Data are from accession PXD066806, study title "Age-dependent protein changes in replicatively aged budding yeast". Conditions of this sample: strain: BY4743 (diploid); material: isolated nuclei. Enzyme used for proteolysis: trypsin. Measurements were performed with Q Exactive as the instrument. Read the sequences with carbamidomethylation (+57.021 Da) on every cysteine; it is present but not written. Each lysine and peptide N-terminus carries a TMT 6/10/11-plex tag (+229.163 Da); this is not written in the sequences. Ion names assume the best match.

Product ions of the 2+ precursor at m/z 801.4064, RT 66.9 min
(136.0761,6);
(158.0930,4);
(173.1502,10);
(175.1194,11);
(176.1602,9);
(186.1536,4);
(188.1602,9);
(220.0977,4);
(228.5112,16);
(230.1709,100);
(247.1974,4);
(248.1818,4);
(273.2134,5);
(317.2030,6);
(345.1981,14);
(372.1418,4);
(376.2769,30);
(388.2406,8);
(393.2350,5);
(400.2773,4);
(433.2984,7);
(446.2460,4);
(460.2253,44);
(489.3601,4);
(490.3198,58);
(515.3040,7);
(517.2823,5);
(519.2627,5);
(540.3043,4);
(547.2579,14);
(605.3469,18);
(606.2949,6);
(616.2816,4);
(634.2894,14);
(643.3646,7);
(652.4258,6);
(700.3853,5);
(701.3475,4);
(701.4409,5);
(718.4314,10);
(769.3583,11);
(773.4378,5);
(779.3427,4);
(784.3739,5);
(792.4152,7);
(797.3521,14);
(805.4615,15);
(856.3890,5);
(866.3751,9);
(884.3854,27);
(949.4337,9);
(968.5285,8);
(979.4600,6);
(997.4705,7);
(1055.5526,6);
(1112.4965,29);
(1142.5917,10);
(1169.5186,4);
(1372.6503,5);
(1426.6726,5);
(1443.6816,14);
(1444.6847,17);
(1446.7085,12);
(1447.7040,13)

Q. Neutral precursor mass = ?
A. That works out to 1600.798 Da: (m/z − 1.00728) × 2.

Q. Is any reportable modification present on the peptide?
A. No, nothing to report.

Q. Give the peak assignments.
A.
m/z 376.2769: y_1 +K
m/z 433.2984: y_2 +G
m/z 490.3198: y_3 +G
m/z 605.3469: y_4 +D
m/z 718.4314: y_5 +I
m/z 805.4615: y_6 +S
m/z 968.5285: y_7 +Y
m/z 1055.5526: y_8 +S
m/z 1142.5917: y_9 +S
m/z 345.1981: b_1 +D
m/z 460.2253: b_2 +D
m/z 547.2579: b_3 +S
m/z 634.2894: b_4 +S
m/z 797.3521: b_5 +Y
m/z 884.3854: b_6 +S
m/z 997.4705: b_7 +I
m/z 1112.4965: b_8 +D
m/z 1169.5186: b_9 +G
m/z 616.2816: b_4-18
m/z 779.3427: b_5-18
m/z 866.3751: b_6-18
m/z 979.4600: b_7-18
m/z 317.2030: a_1
m/z 519.2627: a_3
m/z 606.2949: a_4
m/z 769.3583: a_5
m/z 856.3890: a_6
m/z 136.0761: Imm-Y
m/z 230.1709: whole tag

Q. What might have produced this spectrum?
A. DDSSYSIDGGK [confident]

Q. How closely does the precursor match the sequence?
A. Error -0.2 ppm vs. calculated m/z 801.4066.